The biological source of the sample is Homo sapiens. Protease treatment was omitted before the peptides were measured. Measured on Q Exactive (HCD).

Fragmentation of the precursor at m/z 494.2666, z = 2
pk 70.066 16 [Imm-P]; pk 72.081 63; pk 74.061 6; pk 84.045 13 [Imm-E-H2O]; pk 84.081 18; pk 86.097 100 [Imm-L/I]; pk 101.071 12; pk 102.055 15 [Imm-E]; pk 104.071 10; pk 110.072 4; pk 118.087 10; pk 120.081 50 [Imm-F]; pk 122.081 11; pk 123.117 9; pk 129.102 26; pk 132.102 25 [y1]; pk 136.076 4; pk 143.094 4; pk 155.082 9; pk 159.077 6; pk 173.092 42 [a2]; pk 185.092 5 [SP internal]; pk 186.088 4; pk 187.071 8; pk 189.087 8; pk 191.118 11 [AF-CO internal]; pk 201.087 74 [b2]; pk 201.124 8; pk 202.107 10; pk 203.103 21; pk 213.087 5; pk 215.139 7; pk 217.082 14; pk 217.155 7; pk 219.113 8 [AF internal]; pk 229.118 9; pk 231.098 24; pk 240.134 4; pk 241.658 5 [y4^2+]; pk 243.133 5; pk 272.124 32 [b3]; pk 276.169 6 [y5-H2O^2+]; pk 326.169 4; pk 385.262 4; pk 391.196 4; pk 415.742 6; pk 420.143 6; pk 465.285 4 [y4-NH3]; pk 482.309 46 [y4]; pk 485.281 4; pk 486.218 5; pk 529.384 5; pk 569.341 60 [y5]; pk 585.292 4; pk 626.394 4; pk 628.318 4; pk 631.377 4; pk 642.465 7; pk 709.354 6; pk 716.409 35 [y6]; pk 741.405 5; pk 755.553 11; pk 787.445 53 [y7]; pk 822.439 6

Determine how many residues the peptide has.
9 residues in total.

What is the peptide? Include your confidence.
1) AEAFSPPRL (prob. 0.99)

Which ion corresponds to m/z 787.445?
Ion: y7. m/z: 787.445. Corresponds to the last 7 residues (AFSPPRL), charge 1+.